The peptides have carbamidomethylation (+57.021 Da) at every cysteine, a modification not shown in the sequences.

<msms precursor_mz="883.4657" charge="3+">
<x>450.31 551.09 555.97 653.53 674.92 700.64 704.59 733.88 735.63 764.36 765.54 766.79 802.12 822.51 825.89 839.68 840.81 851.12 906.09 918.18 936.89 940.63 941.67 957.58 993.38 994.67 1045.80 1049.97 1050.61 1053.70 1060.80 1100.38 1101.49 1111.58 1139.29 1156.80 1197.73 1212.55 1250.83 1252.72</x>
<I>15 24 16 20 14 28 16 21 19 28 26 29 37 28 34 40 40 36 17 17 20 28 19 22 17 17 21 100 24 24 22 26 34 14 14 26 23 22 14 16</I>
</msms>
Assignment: (ac)-MYLTPQHILLAGASGLTGEHLLDR (very strong, 99%)
Modified residues: acetylation on the N-terminus | Molecular formula: C118H190N32O35S | Theoretical neutral mass: 2647.3792 Da | Precursor mass error: -1.5 ppm | Backbone bonds with an ion: 10 of 23 | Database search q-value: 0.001 | Measured neutral mass: 2647.375 Da | Residues whose order the peaks leave open: M1-Y2, P5-L10, A11-A13, G18-E19, H20-R24
Identified fragments:
1049.97,y20²⁺
839.68,y7
825.89,b23³⁺ or y23³⁺
940.63,y8
822.51,y7-NH3
1100.38,y21²⁺
1156.80,y22²⁺
1053.70,y9
1197.73,y11
733.88,y21³⁺
653.53,y5
941.67,y8 13C
1252.72,b10
555.97,y10²⁺
450.31,b3

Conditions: The enzyme used for digestion was trypsin. Measurements were performed with LTQ Orbitrap Velos as the instrument. MS2 resolution: low (0.5 m/z tolerance).